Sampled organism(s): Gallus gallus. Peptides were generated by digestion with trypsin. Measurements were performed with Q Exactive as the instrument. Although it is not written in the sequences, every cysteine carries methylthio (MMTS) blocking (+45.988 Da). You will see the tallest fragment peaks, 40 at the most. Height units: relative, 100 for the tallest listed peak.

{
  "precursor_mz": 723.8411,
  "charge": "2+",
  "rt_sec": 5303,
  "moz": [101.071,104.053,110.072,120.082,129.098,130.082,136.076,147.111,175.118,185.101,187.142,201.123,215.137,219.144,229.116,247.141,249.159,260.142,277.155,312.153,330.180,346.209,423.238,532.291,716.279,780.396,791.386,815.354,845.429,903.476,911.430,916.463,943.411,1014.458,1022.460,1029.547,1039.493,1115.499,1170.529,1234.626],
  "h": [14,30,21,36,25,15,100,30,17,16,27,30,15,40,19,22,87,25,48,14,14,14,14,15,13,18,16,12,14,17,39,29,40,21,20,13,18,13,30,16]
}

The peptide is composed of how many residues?
A total of 11 residues.

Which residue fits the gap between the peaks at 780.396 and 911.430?
The gap is 131.034, which matches methionine (M), residue mass 131.040.

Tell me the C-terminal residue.
Lysine, K.

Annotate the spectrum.
101.071 Q immonium; 104.053 M immonium; 136.076 Y immonium; 147.111 y1; 249.159 a2; 277.155 b2; 780.396 y6; 911.430 y7; 1022.460 y8-NH3; 1039.493 y8; 1170.529 y9

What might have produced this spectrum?
LYMQMNDQYLK
Posterior probability: 0.99

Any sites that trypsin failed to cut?
No, none.

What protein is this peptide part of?
Lysosomal protective protein (CTSA, A0A8V0YMN1), residues 1022 to 1032 (other genes whose proteins hold it: 1).

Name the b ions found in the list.
b2.

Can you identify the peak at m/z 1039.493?
The signal at m/z 1039.493 is annotated y8: the last 8 residues (QMNDQYLK), charge 1+.